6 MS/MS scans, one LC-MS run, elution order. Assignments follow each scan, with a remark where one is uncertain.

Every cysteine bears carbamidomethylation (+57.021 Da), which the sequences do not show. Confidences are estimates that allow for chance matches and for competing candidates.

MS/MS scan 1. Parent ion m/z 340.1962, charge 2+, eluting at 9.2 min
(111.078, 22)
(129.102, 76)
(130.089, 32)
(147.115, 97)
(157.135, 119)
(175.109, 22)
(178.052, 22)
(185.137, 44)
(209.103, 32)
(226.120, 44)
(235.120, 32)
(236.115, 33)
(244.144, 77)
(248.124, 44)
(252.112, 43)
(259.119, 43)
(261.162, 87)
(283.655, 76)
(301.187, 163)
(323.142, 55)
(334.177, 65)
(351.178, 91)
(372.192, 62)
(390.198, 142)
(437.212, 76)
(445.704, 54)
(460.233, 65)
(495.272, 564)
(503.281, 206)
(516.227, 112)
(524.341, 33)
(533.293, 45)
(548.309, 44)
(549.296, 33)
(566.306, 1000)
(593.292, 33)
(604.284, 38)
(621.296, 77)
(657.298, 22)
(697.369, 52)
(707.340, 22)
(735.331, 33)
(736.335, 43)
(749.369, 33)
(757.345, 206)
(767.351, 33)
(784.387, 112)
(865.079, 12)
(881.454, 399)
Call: LAGHGPK, long shot
Labelled peaks: y6 at 566.306 | y5 at 495.272 | y3 at 301.187 | a2 at 157.135 | y1 at 147.115 | y1-H2O at 129.102 | y6++ at 283.655 | b6 at 533.293 | internal GHG at 252.112 | y1-NH3 at 130.089

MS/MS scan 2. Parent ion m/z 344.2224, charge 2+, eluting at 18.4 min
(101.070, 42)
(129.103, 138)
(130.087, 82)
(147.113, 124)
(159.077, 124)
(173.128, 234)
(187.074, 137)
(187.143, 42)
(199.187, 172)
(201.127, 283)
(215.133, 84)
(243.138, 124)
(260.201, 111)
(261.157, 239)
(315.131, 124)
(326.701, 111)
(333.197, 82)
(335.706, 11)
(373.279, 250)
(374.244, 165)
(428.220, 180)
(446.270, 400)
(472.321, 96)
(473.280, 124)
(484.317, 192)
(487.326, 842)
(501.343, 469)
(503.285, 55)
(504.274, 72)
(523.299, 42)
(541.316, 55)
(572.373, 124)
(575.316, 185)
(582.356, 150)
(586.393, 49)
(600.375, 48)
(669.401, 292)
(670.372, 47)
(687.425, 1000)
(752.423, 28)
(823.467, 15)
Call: TVIIGGK, very likely
Chemical formula: C31H58N8O9; Intensity explained: 33%
Labelled peaks: y5 at 487.326 | b2 at 201.127 | y3 at 261.157 | a2 at 173.128 | b5 at 484.317 | y4 at 374.244 | y1-H2O at 129.103 | y1 at 147.113 | y1-NH3 at 130.087 | y6 at 586.393

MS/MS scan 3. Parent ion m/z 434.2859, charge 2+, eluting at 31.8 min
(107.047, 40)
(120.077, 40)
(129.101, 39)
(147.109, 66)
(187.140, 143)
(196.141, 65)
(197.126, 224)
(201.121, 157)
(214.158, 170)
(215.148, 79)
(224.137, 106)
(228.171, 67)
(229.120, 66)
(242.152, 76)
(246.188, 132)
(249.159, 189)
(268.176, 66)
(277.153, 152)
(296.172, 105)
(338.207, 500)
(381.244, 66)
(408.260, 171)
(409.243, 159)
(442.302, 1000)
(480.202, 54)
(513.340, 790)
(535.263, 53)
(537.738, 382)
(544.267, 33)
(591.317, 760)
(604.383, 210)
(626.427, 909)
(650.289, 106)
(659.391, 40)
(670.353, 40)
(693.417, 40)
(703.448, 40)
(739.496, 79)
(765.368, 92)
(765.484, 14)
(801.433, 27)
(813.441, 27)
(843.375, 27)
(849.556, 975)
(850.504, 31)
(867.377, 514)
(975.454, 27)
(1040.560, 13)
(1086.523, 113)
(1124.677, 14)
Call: QLLAPVVK, very likely
Chemical formula: C41H74N10O10; Intensity explained: 46%
Labelled peaks: y4 at 442.302 | y6 at 626.427 | y5 at 513.340 | b3-NH3 at 338.207 | b6-H2O at 604.383 | b4-H2O at 408.260 | a2 at 214.158 | b4-NH3 at 409.243 | b2-H2O at 224.137 | y7 at 739.496 | b2 at 242.152 | y2-H2O at 228.171 | b7-H2O at 703.448 | y1-H2O at 129.101

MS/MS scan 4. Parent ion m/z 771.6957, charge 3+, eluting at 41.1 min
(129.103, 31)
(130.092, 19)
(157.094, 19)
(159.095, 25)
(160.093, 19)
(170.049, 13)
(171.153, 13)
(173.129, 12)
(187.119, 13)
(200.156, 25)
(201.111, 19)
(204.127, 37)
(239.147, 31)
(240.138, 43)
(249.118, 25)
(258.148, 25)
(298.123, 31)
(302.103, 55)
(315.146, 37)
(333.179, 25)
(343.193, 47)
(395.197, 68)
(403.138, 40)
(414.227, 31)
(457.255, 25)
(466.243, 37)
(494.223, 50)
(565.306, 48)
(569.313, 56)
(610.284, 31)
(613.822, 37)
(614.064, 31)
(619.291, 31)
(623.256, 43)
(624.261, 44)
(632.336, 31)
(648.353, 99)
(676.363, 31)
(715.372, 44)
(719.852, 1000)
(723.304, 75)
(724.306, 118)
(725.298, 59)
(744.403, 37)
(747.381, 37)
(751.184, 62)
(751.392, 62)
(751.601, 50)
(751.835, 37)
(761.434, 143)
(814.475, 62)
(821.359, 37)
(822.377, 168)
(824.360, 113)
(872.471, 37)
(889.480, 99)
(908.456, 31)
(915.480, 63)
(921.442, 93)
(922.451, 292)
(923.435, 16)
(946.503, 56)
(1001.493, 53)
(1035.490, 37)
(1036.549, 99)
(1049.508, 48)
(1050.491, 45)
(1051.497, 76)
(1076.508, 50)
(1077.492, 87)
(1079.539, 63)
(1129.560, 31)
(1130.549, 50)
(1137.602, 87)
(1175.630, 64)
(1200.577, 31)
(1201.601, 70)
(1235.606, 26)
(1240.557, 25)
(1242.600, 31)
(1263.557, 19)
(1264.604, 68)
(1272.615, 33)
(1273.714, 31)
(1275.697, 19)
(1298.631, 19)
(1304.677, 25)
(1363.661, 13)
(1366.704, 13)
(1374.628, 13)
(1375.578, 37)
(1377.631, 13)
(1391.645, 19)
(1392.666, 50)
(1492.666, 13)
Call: unknown

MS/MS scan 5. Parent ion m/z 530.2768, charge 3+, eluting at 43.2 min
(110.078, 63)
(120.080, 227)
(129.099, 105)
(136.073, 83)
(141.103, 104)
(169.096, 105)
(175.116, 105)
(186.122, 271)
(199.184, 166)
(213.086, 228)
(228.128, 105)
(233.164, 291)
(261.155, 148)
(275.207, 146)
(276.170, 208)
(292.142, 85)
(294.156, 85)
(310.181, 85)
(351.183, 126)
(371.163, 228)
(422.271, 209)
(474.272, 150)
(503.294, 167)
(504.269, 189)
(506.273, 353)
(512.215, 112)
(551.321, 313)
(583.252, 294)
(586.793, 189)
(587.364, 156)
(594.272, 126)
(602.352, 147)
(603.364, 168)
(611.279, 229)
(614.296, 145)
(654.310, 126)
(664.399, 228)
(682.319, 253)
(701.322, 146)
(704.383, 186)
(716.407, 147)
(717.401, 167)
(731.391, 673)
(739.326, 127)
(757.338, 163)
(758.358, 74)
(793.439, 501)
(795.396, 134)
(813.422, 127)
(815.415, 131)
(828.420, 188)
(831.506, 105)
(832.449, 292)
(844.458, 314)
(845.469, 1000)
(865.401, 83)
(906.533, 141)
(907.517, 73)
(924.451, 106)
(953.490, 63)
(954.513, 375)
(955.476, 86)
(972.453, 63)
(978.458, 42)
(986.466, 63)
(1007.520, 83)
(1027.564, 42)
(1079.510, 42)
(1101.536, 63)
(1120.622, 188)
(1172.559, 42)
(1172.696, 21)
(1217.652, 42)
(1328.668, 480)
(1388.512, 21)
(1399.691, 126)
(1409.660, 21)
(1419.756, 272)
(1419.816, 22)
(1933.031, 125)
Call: not identified

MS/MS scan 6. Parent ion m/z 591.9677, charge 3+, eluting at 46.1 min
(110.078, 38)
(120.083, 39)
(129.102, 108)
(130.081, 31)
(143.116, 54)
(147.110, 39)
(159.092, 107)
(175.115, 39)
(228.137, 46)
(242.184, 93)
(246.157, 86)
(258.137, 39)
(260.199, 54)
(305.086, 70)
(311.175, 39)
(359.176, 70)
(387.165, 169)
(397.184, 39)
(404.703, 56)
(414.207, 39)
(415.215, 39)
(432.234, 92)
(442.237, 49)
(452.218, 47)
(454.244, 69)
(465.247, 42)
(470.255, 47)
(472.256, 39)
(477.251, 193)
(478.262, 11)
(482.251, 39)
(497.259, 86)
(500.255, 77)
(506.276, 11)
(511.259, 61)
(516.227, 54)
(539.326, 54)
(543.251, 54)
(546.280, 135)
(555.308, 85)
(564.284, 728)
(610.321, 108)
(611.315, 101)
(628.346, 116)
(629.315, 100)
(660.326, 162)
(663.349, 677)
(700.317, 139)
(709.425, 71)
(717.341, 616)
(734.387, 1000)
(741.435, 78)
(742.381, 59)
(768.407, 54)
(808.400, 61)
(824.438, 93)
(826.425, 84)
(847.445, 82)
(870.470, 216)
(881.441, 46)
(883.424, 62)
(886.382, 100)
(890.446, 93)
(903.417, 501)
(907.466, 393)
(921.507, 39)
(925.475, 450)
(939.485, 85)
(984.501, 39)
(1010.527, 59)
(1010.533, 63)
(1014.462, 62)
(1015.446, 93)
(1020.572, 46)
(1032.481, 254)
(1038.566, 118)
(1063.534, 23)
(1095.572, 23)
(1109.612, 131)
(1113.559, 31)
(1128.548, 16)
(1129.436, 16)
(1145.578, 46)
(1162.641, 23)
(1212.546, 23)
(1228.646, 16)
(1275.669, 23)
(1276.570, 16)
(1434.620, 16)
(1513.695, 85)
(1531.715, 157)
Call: no peptide assigned

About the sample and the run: Digestion: trypsin.